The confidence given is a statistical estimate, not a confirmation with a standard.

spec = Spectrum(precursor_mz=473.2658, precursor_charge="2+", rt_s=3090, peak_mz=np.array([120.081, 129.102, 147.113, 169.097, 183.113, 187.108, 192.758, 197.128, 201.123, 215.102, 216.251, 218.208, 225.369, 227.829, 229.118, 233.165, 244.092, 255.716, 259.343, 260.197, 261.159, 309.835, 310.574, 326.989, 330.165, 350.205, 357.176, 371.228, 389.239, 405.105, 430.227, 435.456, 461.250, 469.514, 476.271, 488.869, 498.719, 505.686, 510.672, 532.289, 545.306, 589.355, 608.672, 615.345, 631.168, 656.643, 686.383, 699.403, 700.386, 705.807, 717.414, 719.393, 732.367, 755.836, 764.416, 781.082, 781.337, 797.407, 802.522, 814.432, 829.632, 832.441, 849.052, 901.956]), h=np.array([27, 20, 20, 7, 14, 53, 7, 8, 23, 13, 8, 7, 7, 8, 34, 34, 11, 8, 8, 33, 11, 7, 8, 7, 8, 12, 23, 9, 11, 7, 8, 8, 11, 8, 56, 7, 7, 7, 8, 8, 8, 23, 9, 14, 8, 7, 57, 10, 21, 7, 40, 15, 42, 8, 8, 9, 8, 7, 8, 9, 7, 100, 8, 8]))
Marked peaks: {"147.11": "y1", "260.20": "y2", "389.24": "y3", "476.27": "y4", "589.36": "y5", "717.41": "y6", "832.44": "y7", "229.12": "b2", "357.18": "b3", "129.10": "y1-H2O", "371.23": "y3-H2O", "699.40": "y6-H2O", "700.39": "y6-NH3", "350.21": "y6-H2O 2+", "814.43": "y7-H2O", "201.12": "a2", "244.09": "internal DQ", "330.17": "internal ISE"}
Top hit: IDQISELK
Chance of being right: 99%
Alternative assignments: none
Calculated mass: 944.5179 Da
Precursor mass error: -0.9 ppm

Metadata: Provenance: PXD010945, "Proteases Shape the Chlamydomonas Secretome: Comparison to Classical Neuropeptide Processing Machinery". The sample analysed here came from Chlamydomonas reinhardtii. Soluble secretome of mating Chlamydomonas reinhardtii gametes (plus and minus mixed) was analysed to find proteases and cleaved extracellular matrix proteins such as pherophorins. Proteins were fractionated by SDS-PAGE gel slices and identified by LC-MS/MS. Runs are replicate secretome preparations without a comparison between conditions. Experimental condition: material: soluble secretome of mating gametes; extract: SDS-PAGE gel slice, tryptic digest. The proteins had been digested by trypsin. The instrument used was Orbitrap Fusion.